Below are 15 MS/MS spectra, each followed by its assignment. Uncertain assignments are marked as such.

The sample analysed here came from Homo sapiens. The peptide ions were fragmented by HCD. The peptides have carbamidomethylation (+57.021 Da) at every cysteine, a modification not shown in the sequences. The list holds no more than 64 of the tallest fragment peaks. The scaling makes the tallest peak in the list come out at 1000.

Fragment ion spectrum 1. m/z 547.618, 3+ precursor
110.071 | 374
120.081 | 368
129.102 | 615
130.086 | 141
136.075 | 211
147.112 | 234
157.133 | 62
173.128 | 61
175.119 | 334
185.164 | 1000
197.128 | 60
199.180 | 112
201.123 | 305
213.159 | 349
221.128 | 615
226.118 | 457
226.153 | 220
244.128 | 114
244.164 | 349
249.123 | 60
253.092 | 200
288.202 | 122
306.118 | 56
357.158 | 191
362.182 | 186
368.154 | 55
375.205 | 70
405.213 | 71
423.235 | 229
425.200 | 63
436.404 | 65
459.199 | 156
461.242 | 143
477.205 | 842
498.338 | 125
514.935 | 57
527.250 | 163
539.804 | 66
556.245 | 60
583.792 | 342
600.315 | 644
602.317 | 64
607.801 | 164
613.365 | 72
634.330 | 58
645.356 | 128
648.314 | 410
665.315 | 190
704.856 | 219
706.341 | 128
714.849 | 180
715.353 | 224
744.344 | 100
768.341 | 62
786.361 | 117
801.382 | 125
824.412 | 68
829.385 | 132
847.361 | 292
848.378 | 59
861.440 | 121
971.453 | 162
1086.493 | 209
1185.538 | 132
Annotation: {"147.112": "y1", "244.164": "y2", "375.205": "y3", "600.315": "y5", "824.412": "y7", "1086.493": "y9", "607.801": "y10++", "665.315": "y11++", "714.849": "y12++", "213.159": "b2", "129.102": "y1-H2O", "130.086": "y1-NH3", "226.153": "y2-H2O", "706.341": "y12-NH3++", "185.164": "a2", "357.158": "int(PQM)", "110.071": "immonium H", "120.081": "immonium F", "715.353": "y12++ iso1"}
Candidates, best first: {"VIVDKDFSHPQMPK": "99%"}
Observed mass: 1639.832 Da

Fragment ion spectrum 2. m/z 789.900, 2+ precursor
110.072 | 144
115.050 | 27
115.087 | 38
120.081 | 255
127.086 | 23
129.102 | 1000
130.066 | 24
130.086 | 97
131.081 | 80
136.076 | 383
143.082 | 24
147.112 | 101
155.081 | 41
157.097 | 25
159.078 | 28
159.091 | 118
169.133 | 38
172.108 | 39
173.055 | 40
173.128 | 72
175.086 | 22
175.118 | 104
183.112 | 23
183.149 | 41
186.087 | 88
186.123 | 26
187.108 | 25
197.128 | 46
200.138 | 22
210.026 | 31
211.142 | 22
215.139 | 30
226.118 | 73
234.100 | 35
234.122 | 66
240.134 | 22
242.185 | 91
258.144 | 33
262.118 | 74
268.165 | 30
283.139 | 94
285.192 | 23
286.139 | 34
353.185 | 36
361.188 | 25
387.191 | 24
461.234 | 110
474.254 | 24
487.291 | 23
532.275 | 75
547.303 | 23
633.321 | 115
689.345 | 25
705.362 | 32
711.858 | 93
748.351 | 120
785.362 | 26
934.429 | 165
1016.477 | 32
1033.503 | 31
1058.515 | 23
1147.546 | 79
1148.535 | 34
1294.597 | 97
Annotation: {"147.112": "y1", "461.234": "y4", "532.275": "y5", "633.321": "y6", "748.351": "y7", "934.429": "y8", "1033.503": "y9", "1147.546": "y10", "1294.597": "y11", "711.858": "y12++", "157.097": "b1", "285.192": "b2", "130.086": "y1-NH3", "258.144": "y2-H2O", "387.191": "y3-NH3", "1016.477": "y9-NH3", "268.165": "b2-NH3", "129.102": "a1", "186.087": "int(GQ)", "234.122": "int(FN-CO)", "262.118": "int(FN)", "361.188": "int(FNV)", "120.081": "immonium F", "159.091": "immonium W"}
Candidates, best first: {"[Carbamyl]-IKFNVWDTAGQEK": "99%"}
Observed mass: 1577.785 Da

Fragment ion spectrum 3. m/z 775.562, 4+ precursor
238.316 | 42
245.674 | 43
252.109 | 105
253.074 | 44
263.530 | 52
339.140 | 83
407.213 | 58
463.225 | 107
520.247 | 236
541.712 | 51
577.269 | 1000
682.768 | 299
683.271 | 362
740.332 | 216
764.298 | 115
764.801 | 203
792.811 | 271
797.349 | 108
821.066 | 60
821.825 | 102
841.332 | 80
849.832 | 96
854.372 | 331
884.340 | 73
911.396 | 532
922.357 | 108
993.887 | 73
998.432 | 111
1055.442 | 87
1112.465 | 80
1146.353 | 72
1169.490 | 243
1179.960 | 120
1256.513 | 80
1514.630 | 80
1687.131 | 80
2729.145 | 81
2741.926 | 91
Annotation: {"463.225": "y5", "520.247": "y6", "577.269": "y7", "740.332": "y8", "797.349": "y9", "854.372": "y10", "911.396": "y11", "998.432": "y12", "1055.442": "y13", "1112.465": "y14", "1169.490": "y15", "1256.513": "y16", "1514.630": "y20", "252.109": "b3", "339.140": "b4", "682.768": "b18++", "764.298": "b19++", "792.811": "b20++", "849.832": "b22++", "993.887": "b26++", "1179.960": "b32++", "841.332": "b33+++", "884.340": "b23-H2O++", "683.271": "b18++ iso1", "764.801": "b19++ iso1"}
Candidates, best first: {"GGHSGGSGGGHSGGSGGNYGGGSGSGGGSGGGYGGGSGSR picked at isotope +1": "90%"}
Observed mass: 3098.219 Da (M+1 peak)

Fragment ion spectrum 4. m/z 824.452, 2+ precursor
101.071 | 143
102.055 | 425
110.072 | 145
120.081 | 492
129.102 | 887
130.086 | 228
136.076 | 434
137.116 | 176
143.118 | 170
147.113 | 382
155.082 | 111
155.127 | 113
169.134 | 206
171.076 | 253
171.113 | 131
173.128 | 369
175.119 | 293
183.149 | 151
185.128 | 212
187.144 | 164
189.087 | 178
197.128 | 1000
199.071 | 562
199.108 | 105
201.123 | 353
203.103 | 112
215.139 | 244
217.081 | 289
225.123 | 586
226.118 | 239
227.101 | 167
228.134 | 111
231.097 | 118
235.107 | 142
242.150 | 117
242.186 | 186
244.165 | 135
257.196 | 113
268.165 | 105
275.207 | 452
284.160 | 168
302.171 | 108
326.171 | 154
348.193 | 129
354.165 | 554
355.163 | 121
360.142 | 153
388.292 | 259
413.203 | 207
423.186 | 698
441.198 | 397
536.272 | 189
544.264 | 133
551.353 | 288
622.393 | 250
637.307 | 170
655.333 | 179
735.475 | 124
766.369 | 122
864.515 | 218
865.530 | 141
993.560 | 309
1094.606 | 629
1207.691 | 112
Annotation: {"147.113": "y1", "275.207": "y2", "388.292": "y3", "551.353": "y4", "622.393": "y5", "735.475": "y6", "864.515": "y7", "993.560": "y8", "1094.606": "y9", "1207.691": "y10", "225.123": "b2", "354.165": "b3", "441.198": "b4", "655.333": "b6", "129.102": "y1-H2O", "130.086": "y1-NH3", "257.196": "y2-H2O", "423.186": "b4-H2O", "536.272": "b5-H2O", "197.128": "a2", "326.171": "a3", "413.203": "a4", "173.128": "int(SL-CO)", "185.128": "int(LA)", "187.144": "int(LT-CO)", "189.087": "int(ES-CO)", "199.071": "int(ES-H2O)", "201.123": "int(SL)", "203.103": "int(TE-CO)", "215.139": "int(LT)", "217.081": "int(ES)", "231.097": "int(TE)", "235.107": "int(AY)", "242.186": "int(LK)", "284.160": "int(SLT-H2O)", "302.171": "int(SLT)", "348.193": "int(LAY)", "360.142": "int(TEE)", "101.071": "immonium Q", "102.055": "immonium E", "136.076": "immonium Y"}
Candidates, best first: {"[Gln->pyro-Glu]-QIESLTEELAYLKK": "99%"}
Observed mass: 1646.889 Da

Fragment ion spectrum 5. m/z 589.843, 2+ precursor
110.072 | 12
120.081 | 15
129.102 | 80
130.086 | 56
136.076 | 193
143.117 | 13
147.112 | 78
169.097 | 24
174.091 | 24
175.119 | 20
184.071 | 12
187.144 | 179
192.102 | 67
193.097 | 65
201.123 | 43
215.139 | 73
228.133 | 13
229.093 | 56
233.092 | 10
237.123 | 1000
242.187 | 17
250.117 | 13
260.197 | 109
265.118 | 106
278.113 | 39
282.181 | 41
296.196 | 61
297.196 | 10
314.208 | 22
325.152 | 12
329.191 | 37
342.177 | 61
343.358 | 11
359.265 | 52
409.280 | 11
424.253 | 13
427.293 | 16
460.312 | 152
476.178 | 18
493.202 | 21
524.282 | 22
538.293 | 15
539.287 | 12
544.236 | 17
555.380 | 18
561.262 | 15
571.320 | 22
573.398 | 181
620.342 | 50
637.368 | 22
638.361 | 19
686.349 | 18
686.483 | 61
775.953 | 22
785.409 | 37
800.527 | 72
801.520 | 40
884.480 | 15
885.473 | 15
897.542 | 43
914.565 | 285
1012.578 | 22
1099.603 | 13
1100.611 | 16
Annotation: {"147.112": "y1", "260.197": "y2", "359.265": "y3", "460.312": "y4", "573.398": "y5", "686.483": "y6", "800.527": "y7", "914.565": "y8", "265.118": "b2", "493.202": "b4", "129.102": "y1-H2O", "130.086": "y1-NH3", "242.187": "y2-H2O", "555.380": "y5-H2O", "897.542": "y8-NH3", "476.178": "b4-NH3", "237.123": "a2", "187.144": "int(LT-CO)", "201.123": "int(TV)", "215.139": "int(LT)", "228.133": "int(NI)", "229.093": "int(NN)", "250.117": "int(YN-CO)", "278.113": "int(YN)", "296.196": "int(LTV-H2O)", "314.208": "int(LTV)", "342.177": "int(NNI)", "427.293": "int(ILTV)", "136.076": "immonium Y"}
Candidates, best first: {"TYNNILTVLK": "99%"}
Observed mass: 1177.671 Da

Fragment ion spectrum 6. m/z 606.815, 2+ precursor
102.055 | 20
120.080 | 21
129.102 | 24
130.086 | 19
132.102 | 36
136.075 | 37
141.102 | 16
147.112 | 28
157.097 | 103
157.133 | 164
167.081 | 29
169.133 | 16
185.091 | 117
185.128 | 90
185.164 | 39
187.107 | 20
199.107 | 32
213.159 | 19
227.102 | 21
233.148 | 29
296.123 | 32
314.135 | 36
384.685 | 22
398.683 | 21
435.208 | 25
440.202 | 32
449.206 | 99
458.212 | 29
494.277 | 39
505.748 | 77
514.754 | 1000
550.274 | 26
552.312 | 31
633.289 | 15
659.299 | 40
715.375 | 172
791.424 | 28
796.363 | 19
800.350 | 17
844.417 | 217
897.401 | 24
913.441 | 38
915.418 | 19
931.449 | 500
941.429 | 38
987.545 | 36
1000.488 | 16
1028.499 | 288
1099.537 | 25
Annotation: {"132.102": "y1", "233.148": "y2", "552.312": "y4", "715.375": "y5", "844.417": "y6", "931.449": "y7", "1028.499": "y8", "514.754": "y8++", "1099.537": "y9", "550.274": "y9++", "185.128": "b2", "913.441": "y7-H2O", "505.748": "y8-H2O++", "157.133": "a2", "157.097": "int(PS-CO)", "167.081": "int(PS-H2O)", "185.091": "int(PS)", "296.123": "int(PSE-H2O)", "314.135": "int(PSE)", "796.363": "int(PSEYRY)", "102.055": "immonium E", "136.075": "immonium Y"}
Candidates, best first: {"LAPSEYRYTL": "99%"}
Observed mass: 1211.615 Da

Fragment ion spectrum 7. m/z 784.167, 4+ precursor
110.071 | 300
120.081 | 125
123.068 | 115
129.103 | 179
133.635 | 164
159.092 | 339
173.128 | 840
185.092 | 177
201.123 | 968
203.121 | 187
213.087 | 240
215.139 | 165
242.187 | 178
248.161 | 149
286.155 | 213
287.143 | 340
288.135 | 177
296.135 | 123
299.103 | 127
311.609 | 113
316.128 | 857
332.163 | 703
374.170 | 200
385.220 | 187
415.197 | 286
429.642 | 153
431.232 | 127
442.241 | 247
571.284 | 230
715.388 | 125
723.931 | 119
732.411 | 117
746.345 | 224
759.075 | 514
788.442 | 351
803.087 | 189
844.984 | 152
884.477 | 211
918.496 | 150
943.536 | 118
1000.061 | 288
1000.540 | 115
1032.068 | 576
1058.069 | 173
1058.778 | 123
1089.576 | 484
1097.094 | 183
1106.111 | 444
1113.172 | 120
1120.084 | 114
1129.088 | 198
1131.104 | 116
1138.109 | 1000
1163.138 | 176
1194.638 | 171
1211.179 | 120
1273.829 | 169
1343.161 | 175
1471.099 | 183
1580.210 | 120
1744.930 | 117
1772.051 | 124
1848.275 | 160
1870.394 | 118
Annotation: {"248.161": "y2", "385.220": "y3", "442.241": "y4", "571.284": "y5", "884.477": "y8", "788.442": "y14++", "844.984": "y15++", "918.496": "y16++", "1032.068": "y19++", "1089.576": "y20++", "1138.109": "y21++", "759.075": "y21+++", "1194.638": "y22++", "201.123": "b2", "332.163": "b3", "431.232": "b4", "746.345": "b6", "129.103": "y1-H2O", "1106.111": "y21-CH4SO++", "1129.088": "y21-H2O++", "173.128": "a2", "185.092": "int(PD-CO)", "213.087": "int(PD)", "215.139": "int(TL)", "286.155": "int(VW)", "288.135": "int(WE-CO)", "296.135": "int(GHT)", "316.128": "int(WE)", "415.197": "int(VWE)", "110.071": "immonium H", "159.092": "immonium W"}
Candidates, best first: {"TVMVWEIPDGGLM[Oxidation]LPLREPVVTLEGHTK": "99%"}
Observed mass: 3132.639 Da

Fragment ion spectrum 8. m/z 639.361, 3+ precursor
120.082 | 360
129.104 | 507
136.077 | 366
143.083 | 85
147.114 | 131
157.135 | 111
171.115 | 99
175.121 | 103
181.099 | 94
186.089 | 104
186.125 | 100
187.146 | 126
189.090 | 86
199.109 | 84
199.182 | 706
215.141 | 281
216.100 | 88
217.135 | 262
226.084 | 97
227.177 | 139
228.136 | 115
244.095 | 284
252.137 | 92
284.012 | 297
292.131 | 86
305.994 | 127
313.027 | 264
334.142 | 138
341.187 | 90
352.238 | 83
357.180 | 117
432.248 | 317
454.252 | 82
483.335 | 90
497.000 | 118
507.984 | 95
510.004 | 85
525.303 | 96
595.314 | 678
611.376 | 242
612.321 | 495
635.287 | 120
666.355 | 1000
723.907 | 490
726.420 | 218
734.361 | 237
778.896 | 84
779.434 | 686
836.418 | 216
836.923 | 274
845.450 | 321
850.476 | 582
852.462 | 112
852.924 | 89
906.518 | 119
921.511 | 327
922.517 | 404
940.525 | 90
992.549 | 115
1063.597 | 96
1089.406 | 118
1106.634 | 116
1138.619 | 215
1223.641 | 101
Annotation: {"147.114": "y1", "432.248": "y4", "595.314": "y5", "666.355": "y6", "779.434": "y7", "850.476": "y8", "921.511": "y9", "992.549": "y10", "726.420": "b6", "129.104": "y1-H2O", "352.238": "b3-NH3", "906.518": "b8-H2O", "454.252": "b8-NH3++", "292.131": "int(AYG)", "341.187": "int(PTAA)", "136.077": "immonium Y"}
Candidates, best first: {"LRVIN[Deamidated]EPTAAALAYGLDK": "95%"}
Observed mass: 1915.061 Da

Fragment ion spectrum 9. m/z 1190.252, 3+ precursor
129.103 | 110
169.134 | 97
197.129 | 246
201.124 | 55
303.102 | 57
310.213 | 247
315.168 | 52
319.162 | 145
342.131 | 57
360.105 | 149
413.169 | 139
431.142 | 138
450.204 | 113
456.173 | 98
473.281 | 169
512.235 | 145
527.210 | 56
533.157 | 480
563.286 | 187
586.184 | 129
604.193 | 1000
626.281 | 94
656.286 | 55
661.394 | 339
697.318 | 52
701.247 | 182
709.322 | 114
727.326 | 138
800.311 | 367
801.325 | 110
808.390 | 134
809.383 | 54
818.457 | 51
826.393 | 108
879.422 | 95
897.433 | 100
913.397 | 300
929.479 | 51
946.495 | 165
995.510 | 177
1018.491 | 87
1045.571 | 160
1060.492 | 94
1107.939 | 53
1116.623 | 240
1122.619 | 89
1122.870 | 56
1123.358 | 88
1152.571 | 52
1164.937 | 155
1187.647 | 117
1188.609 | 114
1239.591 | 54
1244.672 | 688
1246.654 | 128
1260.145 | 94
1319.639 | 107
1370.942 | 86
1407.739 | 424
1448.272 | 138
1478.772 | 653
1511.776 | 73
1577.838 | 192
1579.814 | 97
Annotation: {"319.162": "y3", "450.204": "y4", "563.286": "y5", "818.457": "y8", "946.495": "y9", "1045.571": "y10", "1116.623": "y11", "1187.647": "y12", "1244.672": "y13", "1407.739": "y14", "1478.772": "y15", "1577.838": "y16", "995.510": "y20++", "1152.571": "y23++", "129.103": "y1-H2O", "929.479": "y9-NH3", "315.168": "int(SIN)", "342.131": "int(PDE)", "413.169": "int(PDEA)", "456.173": "int(NPDE)", "512.235": "int(PDEAV)"}
Candidates, best first: {"DYFNGRDLNK[Acetyl]SINPDEAVAYGAAVQAAILMGDK": "85%", "[Acetyl]-DYFNGRDLNKSINPDEAVAYGAAVQAAILMGDK": "5%"}
Observed mass: 3567.734 Da

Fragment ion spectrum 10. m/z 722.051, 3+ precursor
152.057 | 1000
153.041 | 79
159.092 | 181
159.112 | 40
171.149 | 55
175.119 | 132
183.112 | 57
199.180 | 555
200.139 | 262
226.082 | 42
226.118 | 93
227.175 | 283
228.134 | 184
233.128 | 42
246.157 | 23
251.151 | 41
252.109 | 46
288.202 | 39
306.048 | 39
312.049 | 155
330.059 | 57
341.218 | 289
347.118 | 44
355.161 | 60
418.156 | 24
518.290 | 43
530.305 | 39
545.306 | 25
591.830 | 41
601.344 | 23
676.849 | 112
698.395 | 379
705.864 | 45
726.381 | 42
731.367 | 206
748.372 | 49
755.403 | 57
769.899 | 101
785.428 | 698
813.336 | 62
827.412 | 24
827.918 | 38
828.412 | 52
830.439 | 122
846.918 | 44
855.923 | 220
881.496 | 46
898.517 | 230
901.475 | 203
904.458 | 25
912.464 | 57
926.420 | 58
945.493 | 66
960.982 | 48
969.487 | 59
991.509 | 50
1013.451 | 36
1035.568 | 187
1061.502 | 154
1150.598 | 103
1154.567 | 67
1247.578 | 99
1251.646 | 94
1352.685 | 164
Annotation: {"175.119": "y1", "246.157": "y2", "530.305": "y5", "601.344": "y6", "698.395": "y7", "785.428": "y8", "898.517": "y9", "1035.568": "y10", "518.290": "y10++", "1150.598": "y11", "1251.646": "y12", "1352.685": "y13", "676.849": "y13++", "726.381": "y14++", "769.899": "y15++", "827.412": "y16++", "855.923": "y17++", "912.464": "y18++", "969.487": "y19++", "227.175": "b2", "341.218": "b3", "846.918": "y17-H2O++", "960.982": "y19-NH3++", "199.180": "a2", "200.139": "int(LN-CO)", "226.118": "int(PAG)", "228.134": "int(LN)", "251.151": "int(HI)", "827.918": "y16++ iso1"}
Candidates, best first: {"LLNLGDSVTTDHISPAGNIAR": "99%"}
Observed mass: 2163.131 Da

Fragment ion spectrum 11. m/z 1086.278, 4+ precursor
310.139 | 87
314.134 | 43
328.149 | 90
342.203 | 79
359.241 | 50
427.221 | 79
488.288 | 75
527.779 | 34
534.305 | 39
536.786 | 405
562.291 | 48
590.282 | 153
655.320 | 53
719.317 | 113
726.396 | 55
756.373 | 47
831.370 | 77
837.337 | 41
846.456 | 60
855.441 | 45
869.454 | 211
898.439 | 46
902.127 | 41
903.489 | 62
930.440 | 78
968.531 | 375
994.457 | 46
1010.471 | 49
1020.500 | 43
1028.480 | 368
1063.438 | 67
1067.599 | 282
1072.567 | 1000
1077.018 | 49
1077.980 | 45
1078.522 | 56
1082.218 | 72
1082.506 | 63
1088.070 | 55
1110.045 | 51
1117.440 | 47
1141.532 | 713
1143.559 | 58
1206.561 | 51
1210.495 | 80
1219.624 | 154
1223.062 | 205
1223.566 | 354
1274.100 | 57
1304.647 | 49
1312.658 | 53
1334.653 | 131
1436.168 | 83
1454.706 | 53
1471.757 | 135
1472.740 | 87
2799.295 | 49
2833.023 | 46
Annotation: {"359.241": "y3", "488.288": "y4", "1072.567": "y10", "536.786": "y10++", "1219.624": "y11", "1334.653": "y12", "1028.480": "y19++", "1141.532": "y21++", "1223.062": "y22++", "1436.168": "y26++", "342.203": "b3", "756.373": "b7", "869.454": "b8", "968.531": "b9", "1067.599": "b10", "1471.757": "b14", "527.779": "y10-H2O++", "310.139": "int(ETP-H2O)", "314.134": "int(EPS)", "328.149": "int(ETP)", "427.221": "int(LEPS)", "590.282": "int(PTEVY)", "1223.566": "y22++ iso1"}
Candidates, best first: {"VLEPSETLVVSSETPTEVYPEPSTSTTM[Oxidation]DFPESSAIEALR": "90%"}
Observed mass: 4341.083 Da

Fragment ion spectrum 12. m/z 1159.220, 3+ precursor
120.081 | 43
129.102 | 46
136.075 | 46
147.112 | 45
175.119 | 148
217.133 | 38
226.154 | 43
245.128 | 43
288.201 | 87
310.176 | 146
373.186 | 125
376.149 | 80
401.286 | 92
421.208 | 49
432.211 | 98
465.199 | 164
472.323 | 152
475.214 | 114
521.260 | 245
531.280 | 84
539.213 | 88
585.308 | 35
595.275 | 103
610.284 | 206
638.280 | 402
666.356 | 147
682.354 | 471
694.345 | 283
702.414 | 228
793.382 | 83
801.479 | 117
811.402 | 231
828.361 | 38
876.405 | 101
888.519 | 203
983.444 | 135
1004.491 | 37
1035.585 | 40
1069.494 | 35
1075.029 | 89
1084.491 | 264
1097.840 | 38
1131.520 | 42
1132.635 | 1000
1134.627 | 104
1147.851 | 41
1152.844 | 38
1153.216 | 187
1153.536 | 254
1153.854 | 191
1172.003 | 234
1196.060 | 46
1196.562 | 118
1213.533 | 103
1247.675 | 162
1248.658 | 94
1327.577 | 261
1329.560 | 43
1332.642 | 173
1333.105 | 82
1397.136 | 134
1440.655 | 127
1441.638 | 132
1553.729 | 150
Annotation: {"147.112": "y1", "310.176": "y2", "585.308": "y4", "682.354": "y5", "811.402": "y6", "983.444": "y8", "1084.491": "y9", "1213.533": "y10", "1327.577": "y11", "1440.655": "y12", "1553.729": "y13", "1075.029": "b19++", "1196.562": "b21++", "1333.105": "b24++", "129.102": "y1-H2O", "421.208": "y3-NH3", "793.382": "y6-H2O", "1153.216": "precursor-H2O+++", "1153.536": "precursor-NH3+++", "373.186": "int(PFQ)", "120.081": "immonium F", "136.075": "immonium Y"}
Candidates, best first: {"SANCDPFSVTEALIRTCLLNETGDEPFQYK": "90%"}
Observed mass: 3474.638 Da

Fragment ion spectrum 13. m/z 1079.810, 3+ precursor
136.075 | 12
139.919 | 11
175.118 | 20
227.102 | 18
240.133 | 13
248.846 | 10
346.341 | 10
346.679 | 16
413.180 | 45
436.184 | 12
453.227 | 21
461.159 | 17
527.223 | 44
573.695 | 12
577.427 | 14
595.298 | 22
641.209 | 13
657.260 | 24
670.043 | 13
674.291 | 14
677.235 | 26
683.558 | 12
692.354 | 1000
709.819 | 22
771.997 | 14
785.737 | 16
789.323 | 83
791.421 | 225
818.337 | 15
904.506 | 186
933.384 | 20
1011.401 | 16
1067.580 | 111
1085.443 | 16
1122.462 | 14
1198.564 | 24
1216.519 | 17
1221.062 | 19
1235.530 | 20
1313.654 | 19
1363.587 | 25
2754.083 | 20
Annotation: {"175.118": "y1", "453.227": "y3", "595.298": "y5", "692.354": "y6", "346.679": "y6++", "791.421": "y7", "904.506": "y8", "1067.580": "y9", "1313.654": "y11", "227.102": "b2", "413.180": "b3", "527.223": "b4", "674.291": "b5", "789.323": "b6", "933.384": "b8", "1363.587": "b12", "657.260": "b5-NH3", "1216.519": "b11-H2O", "240.133": "int(PAA)", "136.075": "immonium Y"}
Candidates, best first: {"PEWNFDGSSTLQ[Deamidated]SEGSNSDMYLVPAAMFR": "60%", "PEWNFDGSSTLQSEGSN[Deamidated]SDMYLVPAAMFR": "20%", "PEWNFDGSSTLQSEGSNSDMYLVPAAMFR picked at isotope +1": "15%"}
Observed mass: 3236.408 Da

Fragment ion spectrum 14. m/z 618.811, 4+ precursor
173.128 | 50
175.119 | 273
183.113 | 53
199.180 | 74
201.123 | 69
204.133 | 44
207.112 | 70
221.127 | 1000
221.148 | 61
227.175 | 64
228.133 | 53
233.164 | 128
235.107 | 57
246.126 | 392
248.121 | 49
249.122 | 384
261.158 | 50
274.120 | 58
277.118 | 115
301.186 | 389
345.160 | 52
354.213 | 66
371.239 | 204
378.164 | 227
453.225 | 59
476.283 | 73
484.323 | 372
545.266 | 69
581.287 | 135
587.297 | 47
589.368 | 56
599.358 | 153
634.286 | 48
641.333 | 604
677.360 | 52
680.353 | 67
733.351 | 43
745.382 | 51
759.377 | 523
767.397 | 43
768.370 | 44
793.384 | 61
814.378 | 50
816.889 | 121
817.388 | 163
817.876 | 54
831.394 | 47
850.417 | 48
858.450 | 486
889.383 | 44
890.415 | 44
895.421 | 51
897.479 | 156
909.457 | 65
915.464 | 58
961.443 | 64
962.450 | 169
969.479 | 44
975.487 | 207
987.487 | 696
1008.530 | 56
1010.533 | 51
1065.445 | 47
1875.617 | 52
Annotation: {"175.119": "y1", "371.239": "y3", "484.323": "y4", "599.358": "y5", "759.377": "y6", "858.450": "y7", "987.487": "y8", "354.213": "y3-NH3", "969.479": "y8-H2O", "378.164": "int(TFE)", "476.283": "int(VKTF)"}
Candidates, best first: {"WNHETQTLVKTFEVCDLPVR": "90%"}
Observed mass: 2471.215 Da

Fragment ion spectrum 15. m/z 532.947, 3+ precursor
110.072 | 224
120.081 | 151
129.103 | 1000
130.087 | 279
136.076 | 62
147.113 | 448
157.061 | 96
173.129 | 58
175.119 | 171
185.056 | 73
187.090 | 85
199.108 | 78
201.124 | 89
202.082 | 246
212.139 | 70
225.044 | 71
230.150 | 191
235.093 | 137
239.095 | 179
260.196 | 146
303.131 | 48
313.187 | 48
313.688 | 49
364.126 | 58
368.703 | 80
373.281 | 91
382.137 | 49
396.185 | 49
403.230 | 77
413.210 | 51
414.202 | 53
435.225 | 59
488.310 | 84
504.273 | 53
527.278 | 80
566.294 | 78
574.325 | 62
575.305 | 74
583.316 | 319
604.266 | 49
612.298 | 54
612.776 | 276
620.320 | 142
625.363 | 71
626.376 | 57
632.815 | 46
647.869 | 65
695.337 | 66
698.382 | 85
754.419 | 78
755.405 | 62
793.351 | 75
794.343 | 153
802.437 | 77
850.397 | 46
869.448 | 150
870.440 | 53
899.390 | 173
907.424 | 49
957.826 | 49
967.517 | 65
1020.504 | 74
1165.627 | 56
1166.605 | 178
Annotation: {"147.113": "y1", "260.196": "y2", "373.281": "y3", "488.310": "y4", "625.363": "y5", "313.187": "y5++", "754.419": "y6", "869.448": "y7", "435.225": "y7++", "1166.605": "y10", "698.382": "y12++", "755.405": "y13++", "202.082": "b2", "303.131": "b3", "612.776": "b11++", "129.103": "y1-H2O", "130.087": "y1-NH3", "368.703": "y6-H2O++", "185.056": "b2-NH3", "413.210": "b4-H2O", "414.202": "b4-NH3", "612.298": "b6-NH3", "604.266": "b11-NH3++", "527.278": "precursor-NH3+++", "364.126": "int(N[Deamidated]EH-H2O)", "382.137": "int(N[Deamidated]EH)", "110.072": "immonium H"}
Candidates, best first: {"SNTKPTVN[Deamidated]EHDLLK": "99%"}
Observed mass: 1595.819 Da